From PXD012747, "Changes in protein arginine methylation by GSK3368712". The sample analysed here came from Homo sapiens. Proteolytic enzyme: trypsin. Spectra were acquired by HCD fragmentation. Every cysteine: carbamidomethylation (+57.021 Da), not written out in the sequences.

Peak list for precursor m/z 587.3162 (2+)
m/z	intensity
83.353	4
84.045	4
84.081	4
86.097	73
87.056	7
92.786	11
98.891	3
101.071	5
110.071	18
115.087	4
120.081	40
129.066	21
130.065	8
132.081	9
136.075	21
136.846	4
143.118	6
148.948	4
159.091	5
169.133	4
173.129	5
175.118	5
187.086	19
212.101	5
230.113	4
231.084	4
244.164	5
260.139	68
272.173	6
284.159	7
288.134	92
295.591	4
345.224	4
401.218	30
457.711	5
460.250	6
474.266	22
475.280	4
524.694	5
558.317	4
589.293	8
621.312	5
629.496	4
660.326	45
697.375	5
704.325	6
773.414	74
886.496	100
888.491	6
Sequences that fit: {"TWLLADEGLR": 0.99}
Modified residues: none; Precursor error: -1.0 ppm; Matched intensity: 65%; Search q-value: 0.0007; Source protein: RNA polymerase II-associated protein 1 (RPAP1, Q9BWH6); Position in protein: 1338-1347; Species: Homo sapiens; Precursor neutral mass: 1172.618 Da; Stretches of unproven order: T1-W2, G8-L9
Peak labels: 84.045 is Imm-E-H2O, 86.097 is Imm-L/I, 159.091 is Imm-W, 175.118 is y1, 260.139 is a2, 288.134 is b2, 345.224 is y3, 401.218 is b3, 474.266 is y4, 589.293 is y5, 660.326 is y6, 773.414 is y7, 886.496 is y8